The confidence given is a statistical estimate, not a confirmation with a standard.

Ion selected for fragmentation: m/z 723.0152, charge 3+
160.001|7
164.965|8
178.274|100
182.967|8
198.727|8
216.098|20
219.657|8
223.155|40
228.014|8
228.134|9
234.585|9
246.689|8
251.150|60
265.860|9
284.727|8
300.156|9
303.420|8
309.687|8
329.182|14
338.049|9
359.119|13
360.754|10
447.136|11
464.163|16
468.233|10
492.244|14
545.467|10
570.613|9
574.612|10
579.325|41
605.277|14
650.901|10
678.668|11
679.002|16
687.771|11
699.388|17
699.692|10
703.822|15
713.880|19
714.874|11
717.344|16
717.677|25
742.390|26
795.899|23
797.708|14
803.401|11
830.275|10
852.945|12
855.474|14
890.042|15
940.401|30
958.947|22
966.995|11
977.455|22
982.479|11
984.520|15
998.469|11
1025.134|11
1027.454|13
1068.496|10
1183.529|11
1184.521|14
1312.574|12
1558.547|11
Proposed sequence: HLTNLYLEDKPEHISQDD [0.99]
Calculated monoisotopic mass: 2166.0229 Da; Bonds covered: 9 of 17; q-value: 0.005; Organism: Saccharomyces cerevisiae; Termini: one end was not made by the enzyme; Order not fixed by the main ion series: H1-L2, T3-L5, P11-H13, S15-D18
Annotation: 223.155 [a2], 251.150 [b2], 329.182 [internal LTN], 359.119 [y3-H2O], 447.136 [y4-NH3], 464.163 [y4], 492.244 [internal TNLY], 579.325 [b5], 717.344 [precursor-NH3^3+], 717.677 [precursor-NH3^3+ M+1], 742.390 [b6], 795.899 [b13^2+], 855.474 [b7], 940.401 [y8], 958.947 [y16^2+], 984.520 [b8], 1068.496 [y9], 1183.529 [y10], 1312.574 [y11]

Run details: Sampled organism(s): Saccharomyces cerevisiae. Enzymatic digestion was performed using trypsin. Instrument for these spectra: Orbitrap Fusion Lumos.